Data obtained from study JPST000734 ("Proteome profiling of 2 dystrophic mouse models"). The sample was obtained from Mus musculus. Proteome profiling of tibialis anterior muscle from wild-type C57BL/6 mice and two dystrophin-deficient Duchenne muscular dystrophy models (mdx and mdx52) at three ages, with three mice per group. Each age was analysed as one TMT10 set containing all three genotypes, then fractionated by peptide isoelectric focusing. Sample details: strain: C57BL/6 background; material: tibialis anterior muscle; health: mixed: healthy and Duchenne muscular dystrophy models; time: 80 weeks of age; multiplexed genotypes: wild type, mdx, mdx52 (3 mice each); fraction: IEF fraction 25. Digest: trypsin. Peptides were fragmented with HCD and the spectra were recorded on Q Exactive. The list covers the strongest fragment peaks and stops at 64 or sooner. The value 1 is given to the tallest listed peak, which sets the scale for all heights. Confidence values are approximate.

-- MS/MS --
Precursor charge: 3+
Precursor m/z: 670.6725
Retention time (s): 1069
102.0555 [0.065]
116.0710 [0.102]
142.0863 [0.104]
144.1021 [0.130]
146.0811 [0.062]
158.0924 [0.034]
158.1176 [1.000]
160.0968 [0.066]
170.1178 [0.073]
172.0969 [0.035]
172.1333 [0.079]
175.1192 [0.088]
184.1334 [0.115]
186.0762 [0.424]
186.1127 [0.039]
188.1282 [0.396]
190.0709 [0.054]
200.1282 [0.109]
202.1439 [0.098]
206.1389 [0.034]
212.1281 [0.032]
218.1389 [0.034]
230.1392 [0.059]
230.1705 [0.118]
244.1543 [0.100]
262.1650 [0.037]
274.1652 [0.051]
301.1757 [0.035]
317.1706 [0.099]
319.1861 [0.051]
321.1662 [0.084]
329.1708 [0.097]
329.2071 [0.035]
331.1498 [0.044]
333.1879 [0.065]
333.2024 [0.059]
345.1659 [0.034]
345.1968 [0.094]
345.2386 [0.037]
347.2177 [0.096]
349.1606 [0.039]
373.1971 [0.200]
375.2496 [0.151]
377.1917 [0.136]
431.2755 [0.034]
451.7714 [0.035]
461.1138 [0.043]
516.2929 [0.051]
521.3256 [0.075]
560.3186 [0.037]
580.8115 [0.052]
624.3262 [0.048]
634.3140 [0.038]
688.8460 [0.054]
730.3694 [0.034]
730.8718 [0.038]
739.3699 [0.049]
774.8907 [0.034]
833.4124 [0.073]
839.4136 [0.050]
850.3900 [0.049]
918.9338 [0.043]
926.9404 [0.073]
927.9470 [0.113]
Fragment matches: 102.06 Imm-E; 158.09 y1-NH3; 175.12 y1; 230.17 intact tag; 333.19 y3; 345.20 b1; 451.77 b4(2+); 516.29 b5(2+); 580.81 b6(2+); 624.33 b7(2+); 634.31 y6; 688.85 b8(2+); 730.37 b9-H2O(2+); 730.87 b9-NH3(2+); 739.37 b9(2+); 774.89 b10(2+); 833.41 y13(2+); 839.41 b11(2+); 850.39 y8
Candidate peptides:
  (tmt)-DAK(tmt)EEESETAEASR (high, 90%)
Calculated mass: 2008.9955 Da | Precursor error: +0.1 ppm | Matched intensity: 18% | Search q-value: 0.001 | From protein: Transmembrane and coiled-coil domain-containing protein 4 (Tmco4, Q91WU4) | Species: Mus musculus | Residues the ladder does not order: A2-E4, A12-S13